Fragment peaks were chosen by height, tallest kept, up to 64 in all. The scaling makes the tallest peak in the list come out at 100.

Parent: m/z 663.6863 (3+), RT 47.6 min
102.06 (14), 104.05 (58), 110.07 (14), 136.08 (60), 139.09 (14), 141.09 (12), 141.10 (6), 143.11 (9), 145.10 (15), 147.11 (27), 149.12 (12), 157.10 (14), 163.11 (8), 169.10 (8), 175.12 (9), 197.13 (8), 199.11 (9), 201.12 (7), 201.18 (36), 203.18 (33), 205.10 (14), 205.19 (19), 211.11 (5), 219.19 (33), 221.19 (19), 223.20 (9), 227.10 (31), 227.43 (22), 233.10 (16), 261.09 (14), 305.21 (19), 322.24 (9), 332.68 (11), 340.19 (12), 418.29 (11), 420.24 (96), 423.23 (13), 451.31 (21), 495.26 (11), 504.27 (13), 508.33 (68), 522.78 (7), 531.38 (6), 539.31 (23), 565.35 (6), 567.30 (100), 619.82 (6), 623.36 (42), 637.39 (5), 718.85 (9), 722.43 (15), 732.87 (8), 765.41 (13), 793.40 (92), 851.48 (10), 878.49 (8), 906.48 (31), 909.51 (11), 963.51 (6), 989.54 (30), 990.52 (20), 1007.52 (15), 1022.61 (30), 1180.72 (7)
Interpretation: [iTRAQ8plex]-DFPELTMEVDGK[iTRAQ8plex] (confidence 99%)
Mods: an iTRAQ 8-plex tag on the N-terminus and an iTRAQ 8-plex tag on K12 | Molecular formula: C74[13C]14H141N19[15N]2O28S | Matched intensity: 52% | Bond coverage: 10 of 11 | Observed mass: 1988.037 Da
Annotated peaks: 451.31 [y1] | 508.33 [y2] | 623.36 [y3] | 722.43 [y4] | 851.48 [y5] | 420.24 [b1] | 567.30 [b2] | 793.40 [b4] | 906.48 [b5] | 1007.52 [b6] | 989.54 [b6-H2O] | 539.31 [a2] | 878.49 [a5] | 227.10 [int(PE)] | 233.10 [int(TM)] | 102.06 [imm(E)] | 104.05 [imm(M)] | 305.21 [intact tag]

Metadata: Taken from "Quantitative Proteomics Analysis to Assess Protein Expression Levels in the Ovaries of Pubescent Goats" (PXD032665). Organism of origin: Capra hircus. The study compares ovarian protein abundance between prepubertal and pubertal goats of an indigenous breed to find proteins linked to puberty onset. Left ovaries from three prepubertal and three pubertal goats were labelled with iTRAQ, pooled and analysed together by LC-MS/MS. The digesting enzyme was trypsin. These spectra were measured on Q Exactive HF.